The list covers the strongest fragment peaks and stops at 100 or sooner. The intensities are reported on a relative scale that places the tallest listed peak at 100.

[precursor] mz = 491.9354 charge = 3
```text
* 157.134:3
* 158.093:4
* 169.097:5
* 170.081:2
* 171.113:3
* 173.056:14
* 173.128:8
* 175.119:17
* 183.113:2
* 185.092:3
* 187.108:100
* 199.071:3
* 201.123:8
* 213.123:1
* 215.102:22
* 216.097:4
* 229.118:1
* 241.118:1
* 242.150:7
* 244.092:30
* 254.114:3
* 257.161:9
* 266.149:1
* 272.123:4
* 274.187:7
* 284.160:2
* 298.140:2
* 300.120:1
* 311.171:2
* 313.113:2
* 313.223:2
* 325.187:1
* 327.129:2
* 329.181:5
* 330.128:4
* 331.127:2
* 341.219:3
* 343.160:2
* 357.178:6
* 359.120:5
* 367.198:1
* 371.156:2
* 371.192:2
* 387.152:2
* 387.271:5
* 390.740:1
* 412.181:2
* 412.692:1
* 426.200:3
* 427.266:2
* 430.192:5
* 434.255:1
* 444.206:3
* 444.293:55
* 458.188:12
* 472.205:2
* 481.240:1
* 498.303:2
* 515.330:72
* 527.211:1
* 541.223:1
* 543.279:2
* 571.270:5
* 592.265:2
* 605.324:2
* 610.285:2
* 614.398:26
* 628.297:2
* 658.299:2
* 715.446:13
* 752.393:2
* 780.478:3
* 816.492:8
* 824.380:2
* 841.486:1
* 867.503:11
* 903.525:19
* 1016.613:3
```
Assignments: 158.093 y1-NH3 | 171.113 int VA | 173.056 int DG | 173.128 int IS-CO | 175.119 y1 | 183.113 int IS-H2O | 187.108 a2 | 201.123 int IS | 215.102 b2 | 242.150 int GAI | 244.092 int DGA | 257.161 y2-NH3 | 272.123 int VDG | 274.187 y2 | 329.181 int GAIS | 330.128 b3 | 341.219 int VAGI | 343.160 int VDGA | 357.178 int DGAI | 387.152 b4 | 387.271 y3 | 427.266 y4-NH3 | 430.192 a5 | 444.293 y4 | 458.188 b5 | 498.303 y5-NH3 | 515.330 y5 | 543.279 a6 | 571.270 b6 | 614.398 y6 | 658.299 b7 | 715.446 y7 | 816.492 y8 | 903.525 y9 | 1016.613 y10
ID: DVDGAISTTVAGIVR, 99%
Modifications: none
Precursor mass error: +0.6 ppm
Explained intensity: 83%
Backbone bonds with an ion: 13 of 14
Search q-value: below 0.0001
Precursor neutral mass: 1472.784 Da

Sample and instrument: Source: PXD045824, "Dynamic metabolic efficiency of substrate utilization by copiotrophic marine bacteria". The study's record names Alteromonas macleodii and Ruegeria pomeroyi DSS-3. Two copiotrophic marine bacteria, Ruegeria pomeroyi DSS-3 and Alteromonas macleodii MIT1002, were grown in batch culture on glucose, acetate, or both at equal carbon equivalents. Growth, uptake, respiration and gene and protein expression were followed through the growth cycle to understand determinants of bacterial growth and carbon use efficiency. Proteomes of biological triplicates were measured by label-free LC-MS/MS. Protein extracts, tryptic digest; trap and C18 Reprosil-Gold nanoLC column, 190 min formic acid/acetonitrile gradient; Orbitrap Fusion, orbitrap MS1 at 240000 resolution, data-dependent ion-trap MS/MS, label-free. Sample details: strain: DSS-3; material: cells; medium: acetate. Enzyme: trypsin. Data acquired on Orbitrap Fusion.